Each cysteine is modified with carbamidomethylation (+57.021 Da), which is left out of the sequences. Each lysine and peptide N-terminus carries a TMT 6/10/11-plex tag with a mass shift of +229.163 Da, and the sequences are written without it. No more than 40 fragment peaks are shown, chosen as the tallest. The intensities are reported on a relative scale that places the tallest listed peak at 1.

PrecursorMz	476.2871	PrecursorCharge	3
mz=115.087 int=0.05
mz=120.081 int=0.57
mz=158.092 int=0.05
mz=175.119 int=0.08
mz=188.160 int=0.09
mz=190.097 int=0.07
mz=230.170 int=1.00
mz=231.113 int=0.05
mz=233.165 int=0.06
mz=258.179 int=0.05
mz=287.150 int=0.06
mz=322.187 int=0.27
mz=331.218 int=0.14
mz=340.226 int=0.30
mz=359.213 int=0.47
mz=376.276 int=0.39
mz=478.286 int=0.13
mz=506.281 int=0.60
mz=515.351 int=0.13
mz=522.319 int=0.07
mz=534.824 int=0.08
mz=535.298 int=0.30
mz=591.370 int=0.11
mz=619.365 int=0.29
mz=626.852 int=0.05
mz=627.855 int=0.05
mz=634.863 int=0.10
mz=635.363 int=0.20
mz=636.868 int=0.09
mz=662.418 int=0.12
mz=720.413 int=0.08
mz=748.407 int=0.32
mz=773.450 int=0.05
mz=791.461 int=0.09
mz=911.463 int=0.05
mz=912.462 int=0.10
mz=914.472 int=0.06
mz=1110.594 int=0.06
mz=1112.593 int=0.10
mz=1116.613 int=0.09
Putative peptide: EFLEFRK - confident, 98%
PTMs: only the fixed ones
Chemical formula: C62[13C]8H109N13[15N]2O16
Theoretical neutral mass: 1425.8386 Da
Observed mass: 1425.839 Da
Peak labels:
mz=115.087 int=0.05 "?"
mz=120.081 int=0.57 "imm F"
mz=158.092 int=0.05 "?"
mz=175.119 int=0.08 "?"
mz=188.160 int=0.09 "?"
mz=190.097 int=0.07 "?"
mz=230.170 int=1.00 "cleaved tag"
mz=231.113 int=0.05 "?"
mz=233.165 int=0.06 "?"
mz=258.179 int=0.05 "y2-NH3(2+)"
mz=287.150 int=0.06 "?"
mz=322.187 int=0.27 "?"
mz=331.218 int=0.14 "a1"
mz=340.226 int=0.30 "y3(2+)"
mz=359.213 int=0.47 "b1"
mz=376.276 int=0.39 "y1"
mz=478.286 int=0.13 "a2"
mz=506.281 int=0.60 "b2"
mz=515.351 int=0.13 "y2-NH3"
mz=522.319 int=0.07 "?"
mz=534.824 int=0.08 "y6(2+)"
mz=535.298 int=0.30 "?"
mz=591.370 int=0.11 "a3"
mz=619.365 int=0.29 "b3"
mz=626.852 int=0.05 "?"
mz=627.855 int=0.05 "?"
mz=634.863 int=0.10 "?"
mz=635.363 int=0.20 "?"
mz=636.868 int=0.09 "?"
mz=662.418 int=0.12 "y3-NH3"
mz=720.413 int=0.08 "a4"
mz=748.407 int=0.32 "b4"
mz=773.450 int=0.05 "?"
mz=791.461 int=0.09 "y4-NH3"
mz=911.463 int=0.05 "?"
mz=912.462 int=0.10 "?"
mz=914.472 int=0.06 "?"
mz=1110.594 int=0.06 "?"
mz=1112.593 int=0.10 "?"
mz=1116.613 int=0.09 "?"

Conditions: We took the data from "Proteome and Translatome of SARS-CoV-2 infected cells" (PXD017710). Species sampled: Homo sapiens. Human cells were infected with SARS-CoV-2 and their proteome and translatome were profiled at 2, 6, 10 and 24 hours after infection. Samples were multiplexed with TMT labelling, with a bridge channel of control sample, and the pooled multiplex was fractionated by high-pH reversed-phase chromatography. The sample: run type: fraction series; material: cells; fraction: 6. Digestion of the proteins employed trypsin. Acquired on Q Exactive HF with HCD.